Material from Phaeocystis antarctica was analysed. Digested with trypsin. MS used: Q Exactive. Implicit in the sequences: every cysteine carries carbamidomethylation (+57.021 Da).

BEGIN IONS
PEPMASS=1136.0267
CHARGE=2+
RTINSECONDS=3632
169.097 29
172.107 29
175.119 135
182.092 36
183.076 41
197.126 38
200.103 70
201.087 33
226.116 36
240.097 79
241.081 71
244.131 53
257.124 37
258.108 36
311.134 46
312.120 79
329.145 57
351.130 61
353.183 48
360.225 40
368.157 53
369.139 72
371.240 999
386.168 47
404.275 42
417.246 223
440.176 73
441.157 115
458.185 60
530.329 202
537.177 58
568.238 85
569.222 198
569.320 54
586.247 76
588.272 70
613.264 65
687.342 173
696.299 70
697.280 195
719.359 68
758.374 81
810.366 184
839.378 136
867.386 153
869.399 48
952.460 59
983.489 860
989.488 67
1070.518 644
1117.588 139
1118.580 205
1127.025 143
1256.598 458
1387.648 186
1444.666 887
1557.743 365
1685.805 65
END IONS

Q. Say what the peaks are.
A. 175.12 [y1 +R] | 371.24 [y3 +PV] | 687.34 [y7] | 758.37 [y8 +A] | 983.49 [y10 +PQ] | 1070.52 [y11 +S] | 1256.60 [y12 +W] | 1387.65 [y13 +M] | 1444.67 [y14 +G] | 1557.74 [y15 +L] | 1685.81 [y16 +Q] | 200.10 [b2 +QA] | 329.15 [b3 +E] | 458.19 [b4 +E] | 586.25 [b5 +Q] | 182.09 [b2-H2O] | 183.08 [b2-NH3] | 311.13 [b3-H2O] | 312.12 [b3-NH3] | 440.18 [b4-H2O] | 441.16 [b4-NH3] | 568.24 [b5-H2O] | 569.22 [b5-NH3] | 696.30 [b6-H2O] | 697.28 [b6-NH3] | 810.37 [b7-NH3] | 867.39 [b8-NH3] | 172.11 [a2] | 1127.03 [precursor-H2O++] | 201.09 [internal-AE] | 226.12 [internal-PQ] | 240.10 [internal-EQ-H2O] | 257.12 [internal-QQ] | 258.11 [internal-EQ] | 368.16 [internal-EQQ-H2O] | 386.17 [internal-EQQ]

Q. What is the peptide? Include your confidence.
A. QAEEQQLGMWSPQAGGSDPVR
How sure: 99%
Alternatives: none close

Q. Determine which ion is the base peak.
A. mz=371.240; ion=y3; description=the last 3 residues (PVR), charge 1+

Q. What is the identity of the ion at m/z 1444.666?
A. m/z 1444.666: y14, the last 14 residues (GMWSPQAGGSDPVR), charge 1+.